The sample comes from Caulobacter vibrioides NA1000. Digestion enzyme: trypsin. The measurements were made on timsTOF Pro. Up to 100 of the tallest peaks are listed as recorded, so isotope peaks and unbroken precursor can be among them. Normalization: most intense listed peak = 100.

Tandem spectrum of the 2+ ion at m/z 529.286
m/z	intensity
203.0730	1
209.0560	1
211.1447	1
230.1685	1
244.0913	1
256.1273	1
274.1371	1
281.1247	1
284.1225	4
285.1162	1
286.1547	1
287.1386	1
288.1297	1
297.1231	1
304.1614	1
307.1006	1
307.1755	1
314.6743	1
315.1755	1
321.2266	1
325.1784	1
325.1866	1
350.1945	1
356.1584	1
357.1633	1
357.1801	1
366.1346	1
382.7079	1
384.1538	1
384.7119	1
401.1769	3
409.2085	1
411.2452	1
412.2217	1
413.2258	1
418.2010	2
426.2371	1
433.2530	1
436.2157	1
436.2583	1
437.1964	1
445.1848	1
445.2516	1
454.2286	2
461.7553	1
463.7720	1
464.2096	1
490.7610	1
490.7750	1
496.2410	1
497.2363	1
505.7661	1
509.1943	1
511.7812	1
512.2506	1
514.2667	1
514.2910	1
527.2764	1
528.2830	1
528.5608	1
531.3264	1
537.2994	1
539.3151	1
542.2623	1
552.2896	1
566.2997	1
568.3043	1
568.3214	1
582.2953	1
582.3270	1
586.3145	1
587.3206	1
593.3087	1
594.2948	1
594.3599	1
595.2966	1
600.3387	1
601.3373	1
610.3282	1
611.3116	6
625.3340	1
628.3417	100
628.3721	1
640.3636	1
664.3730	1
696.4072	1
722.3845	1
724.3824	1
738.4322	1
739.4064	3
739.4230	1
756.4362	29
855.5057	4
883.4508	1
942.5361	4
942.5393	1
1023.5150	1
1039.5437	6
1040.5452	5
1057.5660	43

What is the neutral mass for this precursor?
Evaluating 2 × (m/z − 1.00728) gives 1056.557 Da.

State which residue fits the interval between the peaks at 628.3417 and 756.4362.
Gap 128.0945: lysine (K), residue mass 128.0950.

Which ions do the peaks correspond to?
m/z 211.1447: internal-PL
m/z 244.0913: internal-NE
m/z 274.1371: a3+
m/z 284.1225: b3-H2O+
m/z 286.1547: y2-H2O+
m/z 287.1386: y2-NH3+
m/z 304.1614: y2+
m/z 314.6743: y5++
m/z 315.1755: y5++ isotope
m/z 325.1866: internal-PLN
m/z 401.1769: y3-NH3+
m/z 412.2217: b4-H2O+
m/z 418.2010: y3+
m/z 454.2286: internal-PLNE
m/z 514.2667: y4-NH3+
m/z 610.3282: y5-H2O+
m/z 611.3116: y5-NH3+
m/z 628.3417: y5+
m/z 640.3636: b6+
m/z 738.4322: y6-H2O+
m/z 739.4064: y6-NH3+
m/z 756.4362: y6+
m/z 855.5057: y7+
m/z 883.4508: b8+
m/z 942.5361: y8+
m/z 1057.5660: precursor+

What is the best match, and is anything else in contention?
#1 DSVKPLNER: very strong

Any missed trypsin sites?
No.

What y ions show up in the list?
y2, y3, y5, y6, y7 and y8.

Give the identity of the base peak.
m/z 628.3417 = y5+; the last 5 residues (PLNER), charge 1+.